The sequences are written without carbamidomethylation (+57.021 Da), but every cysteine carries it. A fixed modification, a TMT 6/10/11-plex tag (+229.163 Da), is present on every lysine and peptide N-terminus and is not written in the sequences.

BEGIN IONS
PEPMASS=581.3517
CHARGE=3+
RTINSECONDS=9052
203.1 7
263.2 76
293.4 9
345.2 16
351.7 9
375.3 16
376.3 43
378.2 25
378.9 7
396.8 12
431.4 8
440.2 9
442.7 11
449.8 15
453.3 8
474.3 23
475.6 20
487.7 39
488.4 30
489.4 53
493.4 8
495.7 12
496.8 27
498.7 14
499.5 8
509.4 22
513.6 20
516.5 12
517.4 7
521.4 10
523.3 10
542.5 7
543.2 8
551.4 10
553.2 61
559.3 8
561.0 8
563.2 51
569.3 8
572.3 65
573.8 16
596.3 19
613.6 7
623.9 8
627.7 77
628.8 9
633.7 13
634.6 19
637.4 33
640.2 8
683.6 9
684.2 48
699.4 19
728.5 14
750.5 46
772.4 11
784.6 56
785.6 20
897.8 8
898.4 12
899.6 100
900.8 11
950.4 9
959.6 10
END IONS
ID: VPGLPVSIIYEGLR, probability 90%
Modified residues: only the fixed ones
Precursor error: -0.5 ppm
Share of listed intensity explained: 25%
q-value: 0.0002
Peak identities: b9++ (553.2), b13++ (784.6), y6 (750.5), y5 (637.4), b8++ (496.8), y4 (474.3), b11++ (699.4), b4 (596.3), y3 (345.2), y10++ (573.8), b7++ (440.2), y8 (950.4), b7-H2O++ (431.4)

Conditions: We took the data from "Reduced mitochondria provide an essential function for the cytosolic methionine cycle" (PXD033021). Derived from Paratrimastix pyriformis. Experimental condition: material: cells; tmt channels: differential centrifugation subcellular fractions (LOPIT). Protease for the digest: trypsin. The instrument in this experiment was Orbitrap Fusion; ions were fragmented by CID. Fragment m/z values are accurate only to about 0.5.